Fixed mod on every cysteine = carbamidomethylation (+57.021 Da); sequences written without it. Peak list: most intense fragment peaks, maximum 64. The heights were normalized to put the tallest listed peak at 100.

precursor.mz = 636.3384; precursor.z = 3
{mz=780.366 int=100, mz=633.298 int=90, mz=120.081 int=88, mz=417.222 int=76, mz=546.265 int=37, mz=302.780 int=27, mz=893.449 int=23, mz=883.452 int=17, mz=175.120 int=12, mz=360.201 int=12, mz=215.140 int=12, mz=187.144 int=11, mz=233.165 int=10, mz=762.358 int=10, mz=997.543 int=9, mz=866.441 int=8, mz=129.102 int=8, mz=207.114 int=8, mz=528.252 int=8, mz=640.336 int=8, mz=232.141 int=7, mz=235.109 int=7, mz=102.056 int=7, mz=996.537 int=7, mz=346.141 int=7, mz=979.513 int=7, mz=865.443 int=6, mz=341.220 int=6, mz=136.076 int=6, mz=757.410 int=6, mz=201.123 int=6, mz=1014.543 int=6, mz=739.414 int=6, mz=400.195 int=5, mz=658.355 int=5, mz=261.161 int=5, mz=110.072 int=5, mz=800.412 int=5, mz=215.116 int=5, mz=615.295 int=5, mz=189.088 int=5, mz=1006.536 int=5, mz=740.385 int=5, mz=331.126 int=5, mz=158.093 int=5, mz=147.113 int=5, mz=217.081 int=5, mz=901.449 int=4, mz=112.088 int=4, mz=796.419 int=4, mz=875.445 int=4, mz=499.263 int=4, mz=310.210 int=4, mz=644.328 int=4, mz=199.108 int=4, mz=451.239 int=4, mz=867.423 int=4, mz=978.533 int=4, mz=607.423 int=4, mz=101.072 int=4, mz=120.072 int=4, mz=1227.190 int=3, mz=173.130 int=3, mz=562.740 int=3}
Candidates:
* LTLNSEVGSLLFSEGGAGR: 99%
Formula: C82H135N23O29 | Calculated mass: 1905.9796 Da | Error: +7.2 ppm | Explained intensity: 80% | Cleavages seen: 11 of 18
Fragment matches: 102.056 [imm(E)] | 112.088 [imm(R-NH3)] | 120.081 [imm(F)] | 158.093 [y1-NH3] | 173.130 [int. SL-CO] | 175.120 [y1] | 187.144 [a2] | 189.088 [int. SE-CO] | 201.123 [int. SL] | 207.114 [int. FS-CO] | 215.116 [y2-NH3] | 215.140 [b2] | 217.081 [int. SE] | 232.141 [y2] | 233.165 [int. LF-CO] | 235.109 [int. FS] | 261.161 [int. LF] | 310.210 [b3-H2O] | 331.126 [int. NSE] | 360.201 [y4] | 400.195 [y5-NH3] | 417.222 [y5] | 528.252 [y6-H2O] | 546.265 [y6] | 633.298 [y7] | 640.336 [b6-H2O] | 740.385 [b7-NH3] | 757.410 [b7] | 762.358 [y8-H2O] | 780.366 [y8] | 796.419 [b8-H2O] | 875.445 [y9-H2O] | 883.452 [b9-H2O] | 893.449 [y9] | 996.537 [b10-H2O] | 1006.536 [y10] | 1014.543 [b10]

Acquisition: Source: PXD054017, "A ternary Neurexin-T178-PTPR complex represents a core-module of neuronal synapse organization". The study covers Mus musculus and Rattus norvegicus. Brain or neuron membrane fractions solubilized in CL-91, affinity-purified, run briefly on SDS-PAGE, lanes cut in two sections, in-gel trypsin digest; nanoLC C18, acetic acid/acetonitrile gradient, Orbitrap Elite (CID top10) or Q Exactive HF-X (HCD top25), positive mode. The proteins were cleaved with trypsin. Fragmentation technique: HCD.